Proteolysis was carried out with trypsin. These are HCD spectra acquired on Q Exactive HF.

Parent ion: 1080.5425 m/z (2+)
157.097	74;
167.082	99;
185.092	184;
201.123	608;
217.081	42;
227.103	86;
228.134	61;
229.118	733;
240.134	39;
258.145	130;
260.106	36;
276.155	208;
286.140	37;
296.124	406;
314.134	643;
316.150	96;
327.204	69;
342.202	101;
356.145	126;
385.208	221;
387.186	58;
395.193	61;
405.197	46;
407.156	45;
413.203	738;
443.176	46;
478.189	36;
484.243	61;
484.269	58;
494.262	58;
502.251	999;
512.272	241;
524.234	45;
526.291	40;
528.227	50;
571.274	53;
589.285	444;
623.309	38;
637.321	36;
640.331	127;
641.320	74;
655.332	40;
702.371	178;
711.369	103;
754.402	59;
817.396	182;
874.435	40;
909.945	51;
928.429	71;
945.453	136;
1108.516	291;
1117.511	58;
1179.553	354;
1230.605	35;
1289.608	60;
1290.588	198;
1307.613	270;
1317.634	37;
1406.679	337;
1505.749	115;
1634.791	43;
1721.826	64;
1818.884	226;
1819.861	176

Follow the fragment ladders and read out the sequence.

Neutral mass 2159.070 Da (precursor m/z 1080.5425, 2+).

The y ions, taken from the C-terminus, build up from water plus a proton (19.018):
y2 276.155: +257.137 = possibly E + K, or R + T (order not shown)
y3 405.197: +129.042 = E
y4 502.251: +97.054 = P
y5 589.285: +87.034 = S
y6 702.371: +113.086 = L/I
y7 817.396: +115.025 = D
y8 945.453: +128.057 = Q
y9 1108.516: +163.063 = Y
y10 1179.553: +71.037 = A
y11 1307.613: +128.060 = Q
y12 1406.679: +99.066 = V
y13 1505.749: +99.070 = V
y14 1634.791: +129.042 = E
y15 1721.826: +87.035 = S
y16 1818.884: +97.058 = P
Going from the last y ion to the whole peptide (MH+): 341.19 = a gap, not read here

b series, read from the N-terminus, beginning at a proton (1.007):
b2 229.118: +228.111 = possibly D + L/I, or E + V, or M + P (order not shown)
b3 342.202: +113.084 = L/I
b5 526.291: +184.089 = possibly P + S (order not shown)
b6 655.332: +129.041 = E
b7 754.402: +99.070 = V

Together the steps give <228.111>LPSEVVQAYQDLSPE<257.137>, with each open stretch written as its mass. L is written for L/I.

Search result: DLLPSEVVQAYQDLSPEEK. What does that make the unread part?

DL accounts for the 228.111 gap (calc. 228.111).
EK accounts for the 257.137 gap (calc. 257.138).
Calculated mass 2159.063 Da; observed 2159.070 Da.

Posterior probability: 0.99
Explained peaks:
  157.097 internal-PS-CO
  167.082 internal-PS-H2O
  185.092 internal-PS
  201.123 a2+
  217.081 internal-SE
  227.103 internal-PE
  228.134 internal-VQ
  229.118 b2+
  258.145 y2-H2O+
  276.155 y2+
  296.124 internal-PSE-H2O
  314.134 internal-PSE
  316.150 internal-SEV
  327.204 internal-VVQ
  342.202 b3+
  356.145 internal-PEE
  387.186 y3-H2O+
  405.197 y3+
  407.156 internal-YQD
  413.203 internal-PSEV
  443.176 internal-SPEE
  484.243 y4-H2O+
  502.251 y4+
  512.272 internal-PSEVV
  526.291 b5+
  571.274 y5-H2O+
  589.285 y5+
  637.321 b6-H2O+
  640.331 internal-PSEVVQ
  655.332 b6+
  702.371 y6+
  754.402 b7+
  817.396 y7+
  909.945 y16++
  928.429 y8-NH3+
  945.453 y8+
  1108.516 y9+
  1179.553 y10+
  1289.608 y11-H2O+
  1290.588 y11-NH3+
  1307.613 y11+
  1406.679 y12+
  1505.749 y13+
  1634.791 y14+
  1721.826 y15+
  1818.884 y16+